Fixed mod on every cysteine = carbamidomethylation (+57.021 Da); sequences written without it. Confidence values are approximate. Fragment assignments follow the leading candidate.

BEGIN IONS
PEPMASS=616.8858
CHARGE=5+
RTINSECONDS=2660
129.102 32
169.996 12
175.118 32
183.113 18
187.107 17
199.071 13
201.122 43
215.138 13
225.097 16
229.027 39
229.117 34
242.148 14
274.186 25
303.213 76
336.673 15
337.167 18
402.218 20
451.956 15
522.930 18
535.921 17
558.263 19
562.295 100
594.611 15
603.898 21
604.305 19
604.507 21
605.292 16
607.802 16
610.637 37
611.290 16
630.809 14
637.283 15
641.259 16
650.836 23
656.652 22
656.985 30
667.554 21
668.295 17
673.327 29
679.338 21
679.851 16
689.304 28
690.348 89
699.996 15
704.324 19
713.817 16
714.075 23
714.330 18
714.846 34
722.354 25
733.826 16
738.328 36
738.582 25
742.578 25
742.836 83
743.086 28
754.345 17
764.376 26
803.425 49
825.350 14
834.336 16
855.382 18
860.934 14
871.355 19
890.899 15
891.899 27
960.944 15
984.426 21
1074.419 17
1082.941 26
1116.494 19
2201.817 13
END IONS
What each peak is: y1 +R (175.118), y2 +K (303.213), y5 +GSD (562.295), y6 +Q (690.348), y7 +L (803.425), y7^2 (402.218), y12^2 (650.836), y13^2 +G (679.338), y14^2 +A (714.846), y17^3 +TDH (594.611), y19^3 +SV (656.652), b2 +LD (229.117), b7 (754.345), b8 +T (855.382), b9 +E (984.426), b17^2 (890.899), y6-NH3 (673.327), y6-H2O^2 (336.673), y6-NH3^2 (337.167), a2 (201.122), y19^3+i (656.985)
ID: LDVSHSDTEESVTDHAGPPSSELQGSDKR
Confidence: 0.99
Other possibilities: nothing close
Error: -1.3 ppm | Share of listed intensity explained: 40% | Cleavages seen: 14 of 28 | Protein match: Ankyrin-3 (ANK3, Q12955) | Position in protein: 2473-2501 | Organism: Homo sapiens | Residues the ladder does not order: L1-D2, V3-D7, S11-V12, T13-H15, P18-E22, G25-D27

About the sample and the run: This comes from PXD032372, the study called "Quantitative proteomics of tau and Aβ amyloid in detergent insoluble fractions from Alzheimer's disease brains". Biological source: Homo sapiens. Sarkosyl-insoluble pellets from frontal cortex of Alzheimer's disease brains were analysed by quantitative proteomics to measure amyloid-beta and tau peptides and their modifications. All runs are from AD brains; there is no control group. Sample conditions: material: frontal cortex; clinical group: Alzheimer's disease. The proteins had been digested by trypsin. For these measurements the instrument was Orbitrap Eclipse and fragmentation was done by HCD.